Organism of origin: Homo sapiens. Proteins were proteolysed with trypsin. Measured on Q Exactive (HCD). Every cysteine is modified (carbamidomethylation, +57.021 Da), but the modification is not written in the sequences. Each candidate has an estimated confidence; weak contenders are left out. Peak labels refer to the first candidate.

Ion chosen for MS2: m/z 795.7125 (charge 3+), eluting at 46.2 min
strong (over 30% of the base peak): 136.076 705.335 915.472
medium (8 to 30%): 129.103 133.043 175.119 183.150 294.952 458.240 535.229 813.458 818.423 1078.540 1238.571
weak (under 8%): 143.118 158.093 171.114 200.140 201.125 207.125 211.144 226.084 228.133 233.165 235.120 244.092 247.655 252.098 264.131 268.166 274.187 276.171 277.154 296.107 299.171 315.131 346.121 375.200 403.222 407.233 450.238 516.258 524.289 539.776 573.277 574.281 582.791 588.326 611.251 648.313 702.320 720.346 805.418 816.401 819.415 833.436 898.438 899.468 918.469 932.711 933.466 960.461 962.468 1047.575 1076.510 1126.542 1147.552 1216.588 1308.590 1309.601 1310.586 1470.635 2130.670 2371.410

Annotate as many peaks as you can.
imm. C(cam) 133.04 | imm. Y 136.08 | int. LG-CO 143.12 | y1-NH3 158.09 | int. LG 171.11 | y1 175.12 | int. PL-CO 183.15 | int. NI-CO 200.14 | int. PL 211.14 | int. EN-H2O 226.08 | int. NI 228.13 | a2 233.17 | int. EN 244.09 | int. PLG 268.17 | int. FK 276.17 | int. ENA 315.13 | int. NAC 346.12 | y3 375.20 | y8++ 458.24 | y4 535.23 | y9++ 539.78 | b10++ 574.28 | y5 648.31 | y6 705.34 | b6 720.35 | b7-NH3 816.40 | y7 818.42 | b7 833.44 | y8-NH3 898.44 | y8 915.47 | b8 962.47 | b9 1076.51 | y9 1078.54 | b10 1147.55 | y10 1238.57 | y11 1309.60 | b12 1470.64

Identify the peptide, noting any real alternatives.
IFKGCNIENACYPLGICAER [high, 99%]

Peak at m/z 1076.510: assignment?
What appears at m/z 1076.510 is b9, namely the first 9 residues (IFKGCNIEN), charge 1+.